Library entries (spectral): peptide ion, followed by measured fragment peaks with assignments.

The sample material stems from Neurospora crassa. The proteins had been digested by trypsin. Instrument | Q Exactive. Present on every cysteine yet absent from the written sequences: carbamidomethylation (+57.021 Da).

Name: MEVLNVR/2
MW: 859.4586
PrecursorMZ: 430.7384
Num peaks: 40
101.0720 21
102.0560 16 immonium E
104.0540 79 immonium M
110.0720 41
120.0810 71
129.1030 85
130.0870 29
136.0760 59
143.1180 44
144.0810 27
147.1130 28
158.0920 20 y1-NH3
169.1340 17
170.0630 16
175.1200 100 y1
183.1500 26
185.1660 15
186.1240 20
187.1090 22
187.1450 37
188.0740 45
197.1290 21
199.1810 27
211.1440 16
213.0880 17
228.1340 16
233.0960 58 a2
246.1560 18
261.0910 43 b2
302.2190 78
327.2040 15 int VLN
371.2020 16 y3-NH3
388.2320 18 y3
402.2460 15
501.3170 38 y4
561.3030 39
600.3840 91 y5
632.3630 20
644.3880 17
729.4280 47 y6
P(correct): 99%

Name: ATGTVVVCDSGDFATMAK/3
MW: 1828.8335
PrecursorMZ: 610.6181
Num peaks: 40
101.0720 25
104.0540 33 immonium M
110.0720 45
120.0810 97 immonium F
129.1030 100 y1-H2O
130.0870 28 y1-NH3
133.0440 68 immonium C(cam)
136.0760 92
143.1180 58
145.0980 29 a2
147.1130 49 y1
157.1340 37
158.0920 33
171.1130 38
173.0930 40 b2
175.1200 99
212.1030 27 b3-H2O
215.1390 36
217.1380 30
218.1520 41 y2
240.1350 65
276.0660 34
288.2040 34
313.1510 37 b4-H2O
349.1920 32 y3
412.2190 51 b5-H2O
419.2430 29
450.2400 48 y4
511.2870 43 b6-H2O
521.2760 34 y5
579.3250 29
661.3480 24
662.3470 32
668.3460 30 y6
742.3940 47
775.4350 44
813.4240 57
840.3930 25 y8
916.4180 36
927.4260 26 y9
P(correct): 99%